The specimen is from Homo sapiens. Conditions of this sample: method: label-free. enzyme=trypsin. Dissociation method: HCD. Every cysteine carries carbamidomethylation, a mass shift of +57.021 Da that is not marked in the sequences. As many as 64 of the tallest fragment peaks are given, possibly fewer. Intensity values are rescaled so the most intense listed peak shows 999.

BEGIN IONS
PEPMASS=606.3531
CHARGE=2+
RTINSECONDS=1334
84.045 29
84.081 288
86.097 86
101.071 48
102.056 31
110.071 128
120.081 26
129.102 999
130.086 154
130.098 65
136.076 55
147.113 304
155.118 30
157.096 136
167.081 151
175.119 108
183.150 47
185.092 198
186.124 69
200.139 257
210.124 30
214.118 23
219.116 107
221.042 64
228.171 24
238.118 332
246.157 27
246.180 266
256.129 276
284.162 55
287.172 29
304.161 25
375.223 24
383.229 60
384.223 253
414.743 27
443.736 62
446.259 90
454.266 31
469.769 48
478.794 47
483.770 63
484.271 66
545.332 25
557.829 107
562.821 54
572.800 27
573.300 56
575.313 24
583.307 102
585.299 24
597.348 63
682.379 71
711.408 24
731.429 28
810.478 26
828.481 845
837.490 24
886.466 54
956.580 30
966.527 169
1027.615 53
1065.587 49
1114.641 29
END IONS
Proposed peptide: PSAKPSVVAEVK
Confidence in the match: almost certain, 99%
Runners-up: none close
Molecular formula: C54H94N14O17 | Explained intensity: 81% | Bond coverage: 10 of 11 | Source protein: ATP-dependent DNA helicase Q5 (RECQL5, O94762) | Location: 873-884 | Observed mass: 1210.692 Da | Order not fixed by the main ion series: S6-V7
Ion assignments: 84.045 -> immonium E-H2O; 84.081 -> immonium K-NH3; 102.056 -> immonium E; 129.102 -> y1-H2O; 130.086 -> y1-NH3; 147.113 -> y1; 157.096 -> a2; 167.081 -> b2-H2O; 185.092 -> b2; 200.139 -> internal AK; 228.171 -> y2-H2O; 238.118 -> b3-H2O; 246.180 -> y2; 256.129 -> b3; 284.162 -> internal PSV; 287.172 -> internal SAK; 375.223 -> y3; 383.229 -> internal PSVV; 384.223 -> b4; 414.743 -> y8²⁺; 446.259 -> y4; 454.266 -> internal PSVVA; 478.794 -> y9²⁺; 483.770 -> b10²⁺; 484.271 -> b10²⁺ iso1; 545.332 -> y5; 557.829 -> y11²⁺; 583.307 -> internal PSVVAE; 597.348 -> precursor-H2O²⁺; 731.429 -> y7; 810.478 -> y8-H2O; 828.481 -> y8; 837.490 -> b9; 956.580 -> y9; 966.527 -> b10; 1027.615 -> y10; 1065.587 -> b11; 1114.641 -> y11